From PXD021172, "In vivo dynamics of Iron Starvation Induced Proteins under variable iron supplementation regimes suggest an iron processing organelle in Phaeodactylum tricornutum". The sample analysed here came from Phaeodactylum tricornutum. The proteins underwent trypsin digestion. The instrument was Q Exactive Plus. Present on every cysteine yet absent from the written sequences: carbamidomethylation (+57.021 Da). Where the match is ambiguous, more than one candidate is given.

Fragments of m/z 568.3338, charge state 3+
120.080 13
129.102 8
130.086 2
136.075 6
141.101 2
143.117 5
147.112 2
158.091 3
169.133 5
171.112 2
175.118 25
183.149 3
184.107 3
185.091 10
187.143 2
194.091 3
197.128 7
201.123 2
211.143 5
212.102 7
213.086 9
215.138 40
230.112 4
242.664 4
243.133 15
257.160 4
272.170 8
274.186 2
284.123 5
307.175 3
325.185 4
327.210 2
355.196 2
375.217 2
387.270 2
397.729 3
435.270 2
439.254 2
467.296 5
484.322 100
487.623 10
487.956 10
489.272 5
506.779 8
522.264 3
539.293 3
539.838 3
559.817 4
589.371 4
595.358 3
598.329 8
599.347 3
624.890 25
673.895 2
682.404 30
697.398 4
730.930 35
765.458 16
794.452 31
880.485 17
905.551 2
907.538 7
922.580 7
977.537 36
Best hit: LEPDAVRPLLDPLVR
Confidence in the match: 0.99
Close rivals: none in contention
Error: +1.1 ppm | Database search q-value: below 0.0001 | Precursor neutral mass: 1701.980 Da
Peak identities:
484.322: y4
215.138: a2
730.930: y13++
682.404: y12++
624.890: y11++
175.118: y1
243.133: b2
487.956: y13+++ isotope
185.091: PD-CO internal
487.623: y13+++
213.086: PD internal
143.117: AV-CO internal
284.123: PDA internal
211.143: PL internal
467.296: y4-NH3
589.371: y10++
257.160: y2-NH3
242.664: y4++
539.293: PDAVR internal
599.347: y5
183.149: PL-CO internal
158.091: y1-NH3
539.838: y9++
439.254: PLLD internal
171.112: AV internal
673.895: y12-NH3++
387.270: y3
327.210: AVR internal
274.186: y2
Probably mixed in: QTLPVYLFR, charge 2, m/z 568.83; its peaks: b2 230.112, y3 435.270, y4 598.329, y5 697.398, y6 794.452, y7 907.538